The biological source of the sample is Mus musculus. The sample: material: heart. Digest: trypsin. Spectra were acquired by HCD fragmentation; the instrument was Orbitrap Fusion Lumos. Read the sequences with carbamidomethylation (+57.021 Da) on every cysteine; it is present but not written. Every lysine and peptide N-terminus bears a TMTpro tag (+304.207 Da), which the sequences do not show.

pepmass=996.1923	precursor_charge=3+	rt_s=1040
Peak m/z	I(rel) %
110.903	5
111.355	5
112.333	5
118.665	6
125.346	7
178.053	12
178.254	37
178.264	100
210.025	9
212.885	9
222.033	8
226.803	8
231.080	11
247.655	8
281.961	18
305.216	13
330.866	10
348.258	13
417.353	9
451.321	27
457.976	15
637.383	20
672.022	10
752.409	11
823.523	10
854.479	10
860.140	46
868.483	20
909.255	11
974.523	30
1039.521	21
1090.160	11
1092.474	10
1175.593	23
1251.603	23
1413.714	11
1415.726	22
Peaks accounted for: 305.216 is tag ion, 451.321 is y1+, 637.383 is y3+, 752.409 is y4+, 868.483 is b9++, 974.523 is b11++, 1039.521 is y7+, 1175.593 is b15++, 1251.603 is y9+
Interpretation: QKQREEQAEPDGTEDADK [fairly high, 90%]
Monoisotopic mass: 2985.5461 Da
Intensity explained: 30%
Backbone bonds with an ion: 5 of 17
Species: Mus musculus